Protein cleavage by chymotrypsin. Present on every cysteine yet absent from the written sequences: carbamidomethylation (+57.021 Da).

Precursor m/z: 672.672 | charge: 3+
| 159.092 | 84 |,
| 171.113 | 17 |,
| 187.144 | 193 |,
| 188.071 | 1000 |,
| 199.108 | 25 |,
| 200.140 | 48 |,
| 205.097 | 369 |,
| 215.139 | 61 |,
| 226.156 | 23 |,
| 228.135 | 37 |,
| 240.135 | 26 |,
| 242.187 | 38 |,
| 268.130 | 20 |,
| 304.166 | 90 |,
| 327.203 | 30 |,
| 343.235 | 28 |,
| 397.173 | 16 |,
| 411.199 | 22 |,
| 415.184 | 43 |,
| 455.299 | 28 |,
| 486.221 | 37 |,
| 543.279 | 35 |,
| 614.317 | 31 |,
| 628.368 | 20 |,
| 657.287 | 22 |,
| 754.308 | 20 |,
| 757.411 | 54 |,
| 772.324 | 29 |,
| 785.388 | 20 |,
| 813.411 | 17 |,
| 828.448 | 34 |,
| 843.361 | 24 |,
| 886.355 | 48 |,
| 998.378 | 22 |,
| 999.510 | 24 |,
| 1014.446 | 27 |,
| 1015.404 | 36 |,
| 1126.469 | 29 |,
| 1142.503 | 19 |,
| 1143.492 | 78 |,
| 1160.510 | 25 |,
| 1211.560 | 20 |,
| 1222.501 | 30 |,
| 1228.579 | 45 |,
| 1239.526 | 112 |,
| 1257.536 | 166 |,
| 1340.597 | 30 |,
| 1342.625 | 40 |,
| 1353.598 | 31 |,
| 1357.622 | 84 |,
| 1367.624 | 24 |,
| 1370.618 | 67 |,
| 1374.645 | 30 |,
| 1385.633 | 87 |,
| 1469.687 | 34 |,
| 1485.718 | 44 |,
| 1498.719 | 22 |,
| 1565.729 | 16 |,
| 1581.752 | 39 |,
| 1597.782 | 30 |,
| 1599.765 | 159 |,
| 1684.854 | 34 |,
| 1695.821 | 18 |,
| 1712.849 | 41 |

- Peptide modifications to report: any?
  No, nothing to report.

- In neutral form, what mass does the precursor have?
  2014.994 Da, where the mass equals 3 times (m/z − 1.00728).

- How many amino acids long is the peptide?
  Peptide length = 18 residues.

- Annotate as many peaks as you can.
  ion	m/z
Imm-W	159.09
a2	187.14
y1	205.10
b2	215.14
y2	304.17
internal-KPT	327.20
b3	343.24
internal-PTSE	415.18
internal-KNIV	455.30
internal-PTSEA	486.22
b6	628.37
b7	757.41
b8	828.45
b10	999.51
b12-NH3	1211.56
b12	1228.58
b13-NH3	1340.60
b13	1357.62
b14	1485.72
b15-H2O	1581.75
b15	1599.77
a16	1684.85
b16-NH3	1695.82
b16	1712.85

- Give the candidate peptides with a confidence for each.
  TLKPTSEAGNNDEKNIVW
Confidence: very strong, 99%
Could also be: none close

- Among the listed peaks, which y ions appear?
  y1 and y2.

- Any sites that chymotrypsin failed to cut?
  1 in total, after L2.